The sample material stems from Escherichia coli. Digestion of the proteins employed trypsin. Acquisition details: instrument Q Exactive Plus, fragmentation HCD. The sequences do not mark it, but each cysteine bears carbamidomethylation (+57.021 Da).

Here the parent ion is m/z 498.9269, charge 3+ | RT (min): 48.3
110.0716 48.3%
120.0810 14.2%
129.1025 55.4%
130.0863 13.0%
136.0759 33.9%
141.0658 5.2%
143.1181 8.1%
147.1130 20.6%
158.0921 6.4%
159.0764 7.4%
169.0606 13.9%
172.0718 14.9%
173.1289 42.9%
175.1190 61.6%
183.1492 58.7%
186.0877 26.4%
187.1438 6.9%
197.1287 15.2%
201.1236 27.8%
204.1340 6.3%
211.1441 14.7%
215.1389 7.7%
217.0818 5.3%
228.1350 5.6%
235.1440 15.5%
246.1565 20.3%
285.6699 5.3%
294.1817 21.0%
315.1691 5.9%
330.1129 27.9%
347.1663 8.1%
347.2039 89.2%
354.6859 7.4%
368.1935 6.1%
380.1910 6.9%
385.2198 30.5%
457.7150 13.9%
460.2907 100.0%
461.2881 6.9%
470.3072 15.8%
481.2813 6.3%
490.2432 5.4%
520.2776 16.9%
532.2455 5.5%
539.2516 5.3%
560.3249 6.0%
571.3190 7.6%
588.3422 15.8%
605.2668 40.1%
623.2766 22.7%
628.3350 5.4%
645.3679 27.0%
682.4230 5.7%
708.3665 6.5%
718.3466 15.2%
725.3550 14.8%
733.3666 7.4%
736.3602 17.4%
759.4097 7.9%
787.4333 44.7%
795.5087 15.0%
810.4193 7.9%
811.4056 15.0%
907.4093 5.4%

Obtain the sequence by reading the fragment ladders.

With m/z 498.9269 and charge 3+, the precursor has a neutral mass of 1493.759 Da.

With water plus a proton (19.018) as the starting point, the y ladder from the C-terminus reads:
y1 175.1190: +156.1012 = R
y2 246.1565: +71.0375 = A
y3 347.2039: +101.0474 = T
y4 460.2907: +113.0868 = L/I
y5 588.3422: +128.0515 = Q
y6 645.3679: +57.0257 = G
y7 759.4097: +114.0418 = N
Beyond the last y ion, up to the whole peptide (MH+): 735.36 = residues not identified by this step

From the N-terminus, the b series, with one proton (1.007) as its origin:
b ion 380.1910: +379.1837 = residues not identified by this step
b ion 623.2766: +243.0856 = tentatively D + Q, or E + N, or G + W, order unknown
b ion 736.3602: +113.0836 = L/I

That gives [379.1837 Da][243.0856 Da]LNGQLTAR; these steps do not settle the rest. Mass does not tell L from I, so L stands for either.

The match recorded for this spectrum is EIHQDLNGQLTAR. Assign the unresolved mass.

379.1837 Da is EIH, whose residues add up to 379.186.
243.0856 Da is QD, whose residues add up to 243.086.
The whole peptide comes to 1493.759 Da, against 1493.759 measured.

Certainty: 99%
Fragment annotation:
- y1, 175.12
- y2, 246.16
- y3, 347.20
- y4, 460.29
- y5, 588.34
- y6, 645.37
- y7, 759.41
- b3, 380.19
- b5, 623.28
- b6, 736.36
- y1-NH3, 158.09
- y5-NH3, 571.32
- y5-H2O++, 285.67
- y6-NH3, 628.34
- b4-H2O, 490.24
- b5-H2O, 605.27
- b6-H2O, 718.35
- a2, 215.14
- a6, 708.37
- int NG, 172.07
- int GQ, 186.09
- int LN, 228.14
- immonium H, 110.07